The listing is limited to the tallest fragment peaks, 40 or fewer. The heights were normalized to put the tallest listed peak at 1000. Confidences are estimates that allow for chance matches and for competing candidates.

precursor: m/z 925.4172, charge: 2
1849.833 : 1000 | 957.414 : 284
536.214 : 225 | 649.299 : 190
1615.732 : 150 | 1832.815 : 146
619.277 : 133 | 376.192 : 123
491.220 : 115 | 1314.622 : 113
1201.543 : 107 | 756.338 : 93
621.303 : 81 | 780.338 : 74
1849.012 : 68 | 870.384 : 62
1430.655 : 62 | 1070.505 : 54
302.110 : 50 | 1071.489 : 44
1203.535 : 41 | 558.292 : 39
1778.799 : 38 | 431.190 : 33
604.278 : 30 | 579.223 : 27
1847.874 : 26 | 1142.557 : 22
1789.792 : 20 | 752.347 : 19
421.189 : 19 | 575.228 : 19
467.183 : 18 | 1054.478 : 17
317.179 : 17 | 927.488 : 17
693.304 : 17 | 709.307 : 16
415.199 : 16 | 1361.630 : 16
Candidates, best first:
- AYWDIMISNHQN[Deamidated]SNR (high, 90%)
- AYWDIMISNHQNSN[Deamidated]R (very low, 5%)
The site of the modification is ambiguous.
Mods: deamidation on N12
Error: -0.8 ppm
Explained intensity: 80%
Taxon: Homo sapiens
Order taken from the database: S13-R15
Fragment assignments (top candidate): [(1849.833, "precursor"), (957.414, "y8"), (536.214, "b4"), (649.299, "b5"), (1615.732, "y13"), (619.277, "y5"), (376.192, "y3"), (491.220, "y4"), (1314.622, "y11"), (1201.543, "y10"), (756.338, "y6"), (621.303, "a5"), (780.338, "b6"), (870.384, "y7"), (1070.505, "y9"), (1778.799, "y14"), (752.347, "a6"), (421.189, "b3"), (415.199, "internal-WDI")]

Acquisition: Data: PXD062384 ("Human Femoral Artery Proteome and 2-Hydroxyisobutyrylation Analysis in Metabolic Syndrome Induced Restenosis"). Sample: Homo sapiens. The proteins were cleaved with trypsin. Mass spectrometer used: timsTOF Pro. Processing: isotope clusters collapsed and converted to charge 1; other peaks left as measured.